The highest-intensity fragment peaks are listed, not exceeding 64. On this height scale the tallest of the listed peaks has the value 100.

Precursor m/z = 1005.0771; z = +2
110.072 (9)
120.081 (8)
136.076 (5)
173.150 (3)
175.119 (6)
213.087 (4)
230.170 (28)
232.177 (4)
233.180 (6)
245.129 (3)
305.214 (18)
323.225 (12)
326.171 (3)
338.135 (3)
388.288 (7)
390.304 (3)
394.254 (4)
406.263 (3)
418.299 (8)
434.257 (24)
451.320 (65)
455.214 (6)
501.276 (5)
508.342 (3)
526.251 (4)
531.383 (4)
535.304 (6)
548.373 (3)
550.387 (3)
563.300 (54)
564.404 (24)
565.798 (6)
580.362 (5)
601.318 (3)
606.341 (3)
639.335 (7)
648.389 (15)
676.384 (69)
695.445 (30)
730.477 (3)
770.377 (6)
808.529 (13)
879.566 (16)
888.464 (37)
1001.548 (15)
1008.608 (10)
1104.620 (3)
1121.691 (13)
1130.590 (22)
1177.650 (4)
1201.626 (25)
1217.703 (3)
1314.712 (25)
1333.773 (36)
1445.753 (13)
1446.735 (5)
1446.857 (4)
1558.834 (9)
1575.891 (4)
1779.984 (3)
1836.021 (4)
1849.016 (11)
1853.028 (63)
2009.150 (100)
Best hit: [+304.2071]-EELPDIEALMIK[+304.2071]
Estimated probability: 0.99
Competing matches: none
Elemental formula: C78[13C]14H155N15[15N]4O27S; Calculated monoisotopic mass: 2008.1412 Da; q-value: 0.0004; Protein: Glyoxalase domain-containing protein 4 (GLOD4, A0A9F2WKH8); Protein's organism: Python bivittatus; Stretches of unproven order: P4-D5
Assigned peaks: 213.087 -> int(PD), 305.214 -> intact tag, 326.171 -> int(LPD), 406.263 -> a1, 434.257 -> b1, 451.320 -> y1, 455.214 -> int(ELPD), 526.251 -> int(PDIEA), 535.304 -> a2, 563.300 -> b2, 564.404 -> y2, 639.335 -> int(PDIEAL), 648.389 -> a3, 676.384 -> b3, 695.445 -> y3, 808.529 -> y4, 879.566 -> y5, 888.464 -> b5, 1001.548 -> b6, 1008.608 -> y6, 1121.691 -> y7, 1130.590 -> b7, 1201.626 -> b8, 1314.712 -> b9, 1333.773 -> y9, 1445.753 -> b10, 1446.857 -> y10, 1558.834 -> b11, 1575.891 -> y11, 2009.150 -> precursor

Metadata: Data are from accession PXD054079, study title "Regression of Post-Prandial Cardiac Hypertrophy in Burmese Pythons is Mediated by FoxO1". Sample species: Python bivittatus. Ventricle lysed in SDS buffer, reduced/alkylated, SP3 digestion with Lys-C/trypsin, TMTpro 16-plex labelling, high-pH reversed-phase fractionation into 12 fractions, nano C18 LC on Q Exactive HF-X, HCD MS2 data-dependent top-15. Conditions of this sample: material: heart ventricle tissue; mixed: pooled feeding timepoints (TMT multiplex). The proteins were cleaved with trypsin. Instrument = Q Exactive HF-X. Processing: isotope clusters collapsed and converted to charge 1; other peaks left as measured.